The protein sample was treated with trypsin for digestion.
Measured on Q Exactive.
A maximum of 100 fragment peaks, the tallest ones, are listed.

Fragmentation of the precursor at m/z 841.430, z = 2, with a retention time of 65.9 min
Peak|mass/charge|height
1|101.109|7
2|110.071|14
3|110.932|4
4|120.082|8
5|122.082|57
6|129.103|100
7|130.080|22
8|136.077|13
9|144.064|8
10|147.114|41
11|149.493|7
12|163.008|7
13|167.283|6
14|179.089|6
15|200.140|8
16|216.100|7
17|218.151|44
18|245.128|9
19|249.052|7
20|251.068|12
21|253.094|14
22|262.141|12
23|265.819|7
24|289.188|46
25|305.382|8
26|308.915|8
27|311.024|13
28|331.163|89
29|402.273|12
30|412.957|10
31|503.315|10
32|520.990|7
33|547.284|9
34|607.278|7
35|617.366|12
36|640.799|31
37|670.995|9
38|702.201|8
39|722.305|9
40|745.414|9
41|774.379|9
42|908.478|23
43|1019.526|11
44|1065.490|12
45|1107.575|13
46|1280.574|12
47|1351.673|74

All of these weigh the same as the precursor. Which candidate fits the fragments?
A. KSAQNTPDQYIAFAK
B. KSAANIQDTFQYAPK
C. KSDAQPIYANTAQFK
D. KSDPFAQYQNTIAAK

Option D. A count of matched b and y ions gives 2 for A, 1 for B, 2 for C and 14 for D.

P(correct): 99%
Marked peaks: 101.109 a1+; 120.082 imm. F; 129.103 y1-H2O+; 136.077 imm. Y; 147.114 y1+; 200.140 y2-H2O+; 216.100 internal NT; 218.151 y2+; 245.128 internal PF; 289.188 y3+; 331.163 b3+; 402.273 y4+; 503.315 y5+; 617.366 y6+; 640.799 b11++; 745.414 y7+; 774.379 b7+; 908.478 y8+; 1019.526 y9-NH3+; 1065.490 b9+; 1107.575 y10+; 1280.574 b11+